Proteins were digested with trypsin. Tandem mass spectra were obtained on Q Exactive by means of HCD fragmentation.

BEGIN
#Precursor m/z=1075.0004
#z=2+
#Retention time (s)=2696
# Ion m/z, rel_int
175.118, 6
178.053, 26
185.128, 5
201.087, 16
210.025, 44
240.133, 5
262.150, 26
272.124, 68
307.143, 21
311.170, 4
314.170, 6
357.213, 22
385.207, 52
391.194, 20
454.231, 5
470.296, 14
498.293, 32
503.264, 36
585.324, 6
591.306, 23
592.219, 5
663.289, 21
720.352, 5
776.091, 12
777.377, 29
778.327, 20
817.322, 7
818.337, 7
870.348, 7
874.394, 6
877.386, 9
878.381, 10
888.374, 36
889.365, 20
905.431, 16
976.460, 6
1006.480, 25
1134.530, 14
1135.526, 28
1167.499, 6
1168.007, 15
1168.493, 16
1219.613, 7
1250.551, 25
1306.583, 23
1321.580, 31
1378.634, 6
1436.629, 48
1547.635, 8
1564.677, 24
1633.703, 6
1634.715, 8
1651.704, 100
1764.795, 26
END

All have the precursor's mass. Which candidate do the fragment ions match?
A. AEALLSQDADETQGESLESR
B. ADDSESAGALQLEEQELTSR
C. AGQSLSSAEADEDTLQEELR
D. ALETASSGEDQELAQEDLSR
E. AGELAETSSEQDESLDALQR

It's A: AEALLSQDADETQGESLESR.

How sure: 0.99
Fragment annotation: 175.12 y1; 185.13 internal-AL; 201.09 b2; 262.15 y2; 272.12 b3; 314.17 internal-EAL; 357.21 a4; 385.21 b4; 391.19 y3; 470.30 a5; 498.29 b5; 585.32 b6; 591.31 y5; 720.35 y6; 777.38 y7; 874.39 y16-NH3²⁺; 905.43 y8; 1006.48 y9; 1135.53 y10; 1250.55 y11; 1321.58 y12; 1436.63 y13; 1547.64 y14-NH3; 1564.68 y14; 1633.70 y15-H2O; 1634.72 y15-H2O iso1; 1651.70 y15; 1764.80 y16